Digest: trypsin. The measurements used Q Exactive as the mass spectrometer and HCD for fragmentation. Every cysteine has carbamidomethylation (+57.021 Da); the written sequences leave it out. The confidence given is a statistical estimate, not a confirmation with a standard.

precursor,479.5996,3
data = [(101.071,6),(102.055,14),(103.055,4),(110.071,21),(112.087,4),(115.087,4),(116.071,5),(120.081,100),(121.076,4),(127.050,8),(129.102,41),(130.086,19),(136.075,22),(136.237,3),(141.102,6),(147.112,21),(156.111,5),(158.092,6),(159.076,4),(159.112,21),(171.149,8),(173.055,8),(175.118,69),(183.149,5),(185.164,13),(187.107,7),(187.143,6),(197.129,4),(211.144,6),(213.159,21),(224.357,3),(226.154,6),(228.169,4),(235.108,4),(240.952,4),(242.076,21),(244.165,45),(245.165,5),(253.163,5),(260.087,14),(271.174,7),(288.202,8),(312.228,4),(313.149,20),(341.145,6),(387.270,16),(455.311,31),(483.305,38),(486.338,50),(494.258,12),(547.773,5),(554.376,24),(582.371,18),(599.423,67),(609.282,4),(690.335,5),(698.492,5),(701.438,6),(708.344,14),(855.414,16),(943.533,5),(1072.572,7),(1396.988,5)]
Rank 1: LRGGVVFVDEVPK plus a sodium ion in place of a proton (+21.982 Da), site not determined (good, 90%)
Precursor neutral mass: 1435.777 Da
Fragment annotation:
Imm-R-NH3: 112.087
Imm-F: 120.081
y1-H2O: 129.102
y1-NH3: 130.086
y1: 147.112
y2-H2O: 226.154
y2: 244.165
b2-NH3: 253.163
a5: 455.311
b5: 483.305
y4: 494.258
a6: 554.376
b6: 582.371
y5: 609.282
y6-H2O: 690.335
y6: 708.344
y7: 855.414
b9: 943.533